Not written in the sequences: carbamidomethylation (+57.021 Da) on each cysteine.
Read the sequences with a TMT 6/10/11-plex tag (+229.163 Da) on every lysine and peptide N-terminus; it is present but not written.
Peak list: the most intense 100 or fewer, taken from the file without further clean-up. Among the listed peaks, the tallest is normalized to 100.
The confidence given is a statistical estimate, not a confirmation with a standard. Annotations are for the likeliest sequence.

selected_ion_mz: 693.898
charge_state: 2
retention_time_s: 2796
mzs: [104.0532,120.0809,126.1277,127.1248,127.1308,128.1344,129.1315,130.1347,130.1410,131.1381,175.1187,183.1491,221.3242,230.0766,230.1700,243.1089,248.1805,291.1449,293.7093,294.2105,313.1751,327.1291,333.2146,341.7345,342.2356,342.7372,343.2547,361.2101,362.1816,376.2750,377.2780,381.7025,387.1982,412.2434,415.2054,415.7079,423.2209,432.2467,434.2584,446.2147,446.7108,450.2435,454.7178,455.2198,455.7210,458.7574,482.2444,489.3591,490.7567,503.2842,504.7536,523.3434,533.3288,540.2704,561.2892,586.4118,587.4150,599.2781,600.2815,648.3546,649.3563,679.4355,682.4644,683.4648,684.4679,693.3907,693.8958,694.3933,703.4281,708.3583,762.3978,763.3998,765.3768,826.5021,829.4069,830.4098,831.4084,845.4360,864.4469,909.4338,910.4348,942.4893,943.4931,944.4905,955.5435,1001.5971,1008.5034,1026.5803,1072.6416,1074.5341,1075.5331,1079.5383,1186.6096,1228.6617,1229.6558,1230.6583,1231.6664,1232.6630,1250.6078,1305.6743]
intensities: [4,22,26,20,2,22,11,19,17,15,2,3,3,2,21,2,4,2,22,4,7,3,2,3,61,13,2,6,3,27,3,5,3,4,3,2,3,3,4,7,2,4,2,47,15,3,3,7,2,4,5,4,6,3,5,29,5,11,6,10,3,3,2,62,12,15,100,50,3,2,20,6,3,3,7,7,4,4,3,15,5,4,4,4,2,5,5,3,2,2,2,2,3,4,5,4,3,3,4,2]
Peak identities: 104.0532 is immonium M, 120.0809 is immonium F, 126.1277 is reporter, 127.1248 is reporter, 127.1308 is reporter, 128.1344 is reporter, 129.1315 is reporter, 130.1347 is reporter, 130.1410 is reporter, 131.1381 is reporter, 230.1700 is tag ion, 333.2146 is a1, 361.2101 is b1, 376.2750 is y1, 377.2780 is y1 iso1, 432.2467 is b2, 523.3434 is y2, 561.2892 is b3, 679.4355 is y4, 693.8958 is parent^2, 694.3933 is parent^2 iso1, 708.3583 is b4, 765.3768 is b5, 826.5021 is y5, 864.4469 is b6, 955.5435 is y6, 1026.5803 is y7
Possible sequences:
  MAEFGVFK (confident, 99%)
Molecular formula: C60[13C]8H105N11[15N]2O15S
Monoisotopic mass: 1385.7783 Da
Explained intensity: 42%
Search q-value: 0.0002
Source protein: Histidinol-phosphatase (DQK91_00845, A0A6P1ZL30)
Precursor neutral mass: 1385.781 Da
Residues the ladder does not order: none
Probably mixed in: GFVDNM[Oxidation]VAGGGFPPIK, 3+, precursor 694.05. Ions: 434.2584 is b2, 489.3591 is y2, 533.3288 is b3, 586.4118 is y3, 648.3546 is b4, 683.4648 is y4, 762.3978 is b5, 909.4338 is b6, 1001.5971 is y8, 1008.5034 is b7, 1079.5383 is b8, 1250.6078 is b11

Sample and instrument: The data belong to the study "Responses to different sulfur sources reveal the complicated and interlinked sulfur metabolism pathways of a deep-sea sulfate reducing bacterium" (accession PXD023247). The material is from Oceanidesulfovibrio marinus. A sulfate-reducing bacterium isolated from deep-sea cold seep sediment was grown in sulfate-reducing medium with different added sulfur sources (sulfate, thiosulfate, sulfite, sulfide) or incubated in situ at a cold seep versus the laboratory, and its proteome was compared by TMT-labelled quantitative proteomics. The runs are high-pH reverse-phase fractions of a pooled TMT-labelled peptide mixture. Sample conditions: run type: fraction series; strain: CS1; material: cells. The peptides result from digestion with trypsin. Recorded with HCD fragmentation (instrument: Q Exactive Plus).